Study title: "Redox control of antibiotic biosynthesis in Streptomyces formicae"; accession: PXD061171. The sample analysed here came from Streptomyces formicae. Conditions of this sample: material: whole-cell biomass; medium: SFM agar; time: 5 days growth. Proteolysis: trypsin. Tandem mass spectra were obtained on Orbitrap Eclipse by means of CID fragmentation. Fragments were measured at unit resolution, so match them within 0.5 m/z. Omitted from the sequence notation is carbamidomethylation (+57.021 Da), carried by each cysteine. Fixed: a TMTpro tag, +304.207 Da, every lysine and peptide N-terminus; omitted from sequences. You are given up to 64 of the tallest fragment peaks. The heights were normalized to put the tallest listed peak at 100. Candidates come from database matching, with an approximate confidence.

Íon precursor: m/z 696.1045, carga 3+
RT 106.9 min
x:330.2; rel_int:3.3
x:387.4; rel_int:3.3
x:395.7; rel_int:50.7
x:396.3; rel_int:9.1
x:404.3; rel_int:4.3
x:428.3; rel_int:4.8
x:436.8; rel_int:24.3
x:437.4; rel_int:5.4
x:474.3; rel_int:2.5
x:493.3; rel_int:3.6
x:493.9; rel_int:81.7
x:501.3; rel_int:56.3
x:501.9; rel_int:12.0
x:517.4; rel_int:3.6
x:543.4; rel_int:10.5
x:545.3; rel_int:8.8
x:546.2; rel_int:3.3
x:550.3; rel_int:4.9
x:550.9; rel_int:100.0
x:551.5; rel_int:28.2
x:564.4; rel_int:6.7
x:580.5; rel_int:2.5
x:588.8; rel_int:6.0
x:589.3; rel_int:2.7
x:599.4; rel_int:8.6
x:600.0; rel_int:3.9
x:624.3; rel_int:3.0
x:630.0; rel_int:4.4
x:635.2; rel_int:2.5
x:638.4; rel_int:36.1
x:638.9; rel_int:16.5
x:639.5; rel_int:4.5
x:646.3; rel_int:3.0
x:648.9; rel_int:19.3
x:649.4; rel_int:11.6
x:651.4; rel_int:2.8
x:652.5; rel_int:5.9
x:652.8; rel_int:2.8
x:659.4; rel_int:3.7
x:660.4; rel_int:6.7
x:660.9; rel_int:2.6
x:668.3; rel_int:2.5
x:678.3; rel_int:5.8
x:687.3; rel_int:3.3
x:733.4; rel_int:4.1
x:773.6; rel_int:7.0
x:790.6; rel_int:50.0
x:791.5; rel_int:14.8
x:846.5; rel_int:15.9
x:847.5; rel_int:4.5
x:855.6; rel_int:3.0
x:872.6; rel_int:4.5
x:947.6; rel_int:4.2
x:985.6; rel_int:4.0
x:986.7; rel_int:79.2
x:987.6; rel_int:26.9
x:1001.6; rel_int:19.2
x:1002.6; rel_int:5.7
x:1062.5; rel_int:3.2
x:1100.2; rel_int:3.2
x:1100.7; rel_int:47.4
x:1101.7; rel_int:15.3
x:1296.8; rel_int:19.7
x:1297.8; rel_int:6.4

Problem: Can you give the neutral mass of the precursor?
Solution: Result 2085.292 Da; calc: (m/z − 1.00728) × 3.

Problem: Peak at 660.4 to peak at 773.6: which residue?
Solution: Subtraction gives 113.2, which matches the residue mass of leucine or isoleucine (L/I) (113.1).

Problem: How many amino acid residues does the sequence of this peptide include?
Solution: 13 residues in total.

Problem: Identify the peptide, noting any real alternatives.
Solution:
1. LLELVEVPVPEKL (confident)

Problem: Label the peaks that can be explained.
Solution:
- b7^2, 550.9
- y6^2, 493.9
- y6, 986.7
- b6^2, 501.3
- y4^2, 395.7
- y4, 790.6
- b7, 1100.7
- y6 M+1, 987.6
- b9, 1296.8
- b6, 1001.6
- b7 M+1, 1101.7
- y4 M+1, 791.5
- b9^2 or y9-17^2, 649.4
- y7^2, 543.4
- b4, 773.6
- y2, 564.4
- b3, 660.4
- b9 M+1, 1297.8
- b6 M+1, 1002.6

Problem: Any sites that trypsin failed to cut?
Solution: The enzyme failed to cut after K12, giving a count of 1.

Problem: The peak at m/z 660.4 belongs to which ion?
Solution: The ion b3 gives the peak at m/z 660.4; it corresponds to the first 3 residues (LLE), charge 1+.